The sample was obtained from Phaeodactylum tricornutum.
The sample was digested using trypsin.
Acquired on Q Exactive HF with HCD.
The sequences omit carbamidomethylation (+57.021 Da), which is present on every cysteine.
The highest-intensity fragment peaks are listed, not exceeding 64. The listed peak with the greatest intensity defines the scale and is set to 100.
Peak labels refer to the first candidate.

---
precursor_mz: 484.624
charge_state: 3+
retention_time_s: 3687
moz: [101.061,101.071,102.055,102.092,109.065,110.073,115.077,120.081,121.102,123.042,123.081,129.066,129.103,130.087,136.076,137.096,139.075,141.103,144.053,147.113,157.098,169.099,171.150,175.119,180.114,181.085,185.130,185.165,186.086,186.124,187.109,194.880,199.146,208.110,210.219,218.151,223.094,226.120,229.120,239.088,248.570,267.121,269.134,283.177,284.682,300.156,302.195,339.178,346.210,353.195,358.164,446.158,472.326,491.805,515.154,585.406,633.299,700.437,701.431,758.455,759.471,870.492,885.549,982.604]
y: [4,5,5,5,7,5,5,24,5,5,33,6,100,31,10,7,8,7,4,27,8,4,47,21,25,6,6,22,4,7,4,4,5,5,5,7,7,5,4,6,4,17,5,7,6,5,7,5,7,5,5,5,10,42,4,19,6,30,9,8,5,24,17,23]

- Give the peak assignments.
  a2 171.150; y1 175.119; b2 199.146; int. PGK 283.177; int. DIA 300.156; y4 472.326; y9 2+ 491.805; y5 585.406; y6 700.437; y8 885.549; y9 982.604

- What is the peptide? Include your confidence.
  VVGVDPGKDIAILR
Estimated probability: 99%